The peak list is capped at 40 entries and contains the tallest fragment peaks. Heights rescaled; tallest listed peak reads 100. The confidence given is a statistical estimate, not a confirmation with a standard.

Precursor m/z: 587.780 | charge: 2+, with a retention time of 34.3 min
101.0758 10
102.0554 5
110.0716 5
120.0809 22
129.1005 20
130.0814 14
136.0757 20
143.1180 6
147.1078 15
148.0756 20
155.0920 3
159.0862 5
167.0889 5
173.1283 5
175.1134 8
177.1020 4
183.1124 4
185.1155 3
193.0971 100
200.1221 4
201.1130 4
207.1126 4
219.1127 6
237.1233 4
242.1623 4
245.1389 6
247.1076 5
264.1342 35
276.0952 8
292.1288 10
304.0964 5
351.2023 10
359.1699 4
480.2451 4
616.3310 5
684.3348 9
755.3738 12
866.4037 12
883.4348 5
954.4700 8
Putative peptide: [+57.0215]-YAQAGFEGFK
Estimated confidence: strong, 85%
Competing matches: another sequence or form (very weak, 15%)
Elemental formula: C55H75N13O16
Share of listed intensity explained: 62%
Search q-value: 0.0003
Protein: U5 small nuclear ribonucleoprotein 200 kDa helicase (SNRNP200, O75643)
Protein's organism: Homo sapiens
Residues whose order the peaks leave open: G5-F6, G8-K10
Peak assignments:
a1 193.0971
a2 264.1342
immonium F 120.0809
immonium Y 136.0757
y1-H2O 129.1005
y8-NH3 866.4037
y7 755.3738
b2 292.1288
y3 351.2023
y6 684.3348
y9 954.4700
y8 883.4348
immonium E 102.0554
y4 480.2451

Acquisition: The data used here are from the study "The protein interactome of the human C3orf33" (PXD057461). The sample comes from Homo sapiens. Sample conditions: strain: U2OS; material: cells; genotype: stable expression of 3xFlag-tagged C3orf33; treatment: anti-Flag affinity purification; medium: DMEM high glucose with 10% FBS; extract: anti-Flag bead eluate (3xFlag peptide competition). Peptides were produced with trypsin as the protease. The mass spectrometer used for acquisition was Q Exactive.